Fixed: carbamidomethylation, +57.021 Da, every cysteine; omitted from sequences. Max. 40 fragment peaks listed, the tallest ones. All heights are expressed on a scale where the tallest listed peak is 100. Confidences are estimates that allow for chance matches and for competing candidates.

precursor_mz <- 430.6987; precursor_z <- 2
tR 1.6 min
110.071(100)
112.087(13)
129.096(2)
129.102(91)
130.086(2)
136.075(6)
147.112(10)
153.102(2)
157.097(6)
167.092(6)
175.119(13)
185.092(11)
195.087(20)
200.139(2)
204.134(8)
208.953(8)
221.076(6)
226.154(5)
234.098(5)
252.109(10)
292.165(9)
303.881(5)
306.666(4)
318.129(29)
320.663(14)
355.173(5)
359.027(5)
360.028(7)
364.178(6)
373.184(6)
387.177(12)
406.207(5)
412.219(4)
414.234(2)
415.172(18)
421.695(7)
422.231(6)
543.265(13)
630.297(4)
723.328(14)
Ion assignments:
y2	221.076
y3	318.129
y7	723.328
b2	195.087
b3	252.109
b4	415.172
b5	543.265
b6²⁺	320.663
b7²⁺	364.178
b3-H2O	234.098
b7-H2O²⁺	355.173
a2	167.092
a4	387.177
precursor-H2O²⁺	421.695
internal PS-CO	157.097
internal PS	185.092
internal KP	226.154
internal YK	292.165
internal GGYK	406.207
immonium H	110.071
immonium Y	136.075
Best hit: HGGYKPSD
Estimated confidence: 0.99
Elemental formula: C37H53N11O13 | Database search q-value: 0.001 | Source protein: Creatine kinase B-type (CKB, P12277) | Position in protein: 97-104 | Termini: one end was not made by the enzyme | Order not shown by the fragments: none

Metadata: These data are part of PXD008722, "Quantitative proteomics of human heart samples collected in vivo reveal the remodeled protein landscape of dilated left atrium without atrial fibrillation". Sampled organism(s): Homo sapiens. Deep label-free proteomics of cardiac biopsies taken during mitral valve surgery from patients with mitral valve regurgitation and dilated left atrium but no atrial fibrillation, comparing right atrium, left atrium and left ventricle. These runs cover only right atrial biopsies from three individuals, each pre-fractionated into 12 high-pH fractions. Experimental condition: material: right atrium biopsy; clinical group: mitral valve regurgitation; fraction: 4. Digest: trypsin. The mass spectrometer used was Q Exactive, with HCD as the fragmentation method.